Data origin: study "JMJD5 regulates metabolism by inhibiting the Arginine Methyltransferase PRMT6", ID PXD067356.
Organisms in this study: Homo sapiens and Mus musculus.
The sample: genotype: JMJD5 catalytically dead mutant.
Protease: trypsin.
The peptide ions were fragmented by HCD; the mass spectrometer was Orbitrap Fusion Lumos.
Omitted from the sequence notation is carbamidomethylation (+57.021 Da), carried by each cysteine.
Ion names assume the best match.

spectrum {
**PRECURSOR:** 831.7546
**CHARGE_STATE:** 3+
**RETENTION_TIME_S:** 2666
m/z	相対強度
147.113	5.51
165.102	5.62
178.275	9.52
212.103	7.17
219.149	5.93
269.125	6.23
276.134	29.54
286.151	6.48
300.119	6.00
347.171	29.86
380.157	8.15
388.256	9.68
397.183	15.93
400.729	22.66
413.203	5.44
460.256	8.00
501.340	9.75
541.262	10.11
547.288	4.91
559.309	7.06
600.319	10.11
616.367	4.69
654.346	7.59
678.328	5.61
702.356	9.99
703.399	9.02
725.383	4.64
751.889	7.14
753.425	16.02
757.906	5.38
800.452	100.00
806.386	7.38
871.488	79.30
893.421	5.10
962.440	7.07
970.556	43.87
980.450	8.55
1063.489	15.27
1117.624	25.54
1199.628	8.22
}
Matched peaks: 800.452 y7; 871.488 y8; 970.556 y9; 347.171 b3; 276.134 b2; 1117.624 y10; 400.729 y7 2+; 397.183 internal-PNGQ; 541.262 internal-PSDIQ; 501.340 y4; 388.256 y3; 703.399 y6; 980.450 b9; 460.256 b4; 654.346 internal-PSDIQL; 806.386 b7; 212.103 internal-PN; 962.440 b9-H2O; 269.125 internal-PNG; 300.119 internal-PSD; 678.328 b6; 147.113 y1; 413.203 internal-PSDI; 893.421 b8; 547.288 b5; 616.367 y5
Match: FQALSMQSSPNGQFVAPSDIQLK
Reliability: 0.99
Modifications: none
Chemical formula: C110H173N29O35S
Precursor error: +2.0 ppm
Matched intensity: 80%
Precursor neutral mass: 2492.242 Da
Order taken from the database: F1-Q2, P10-Q13, Q21-L22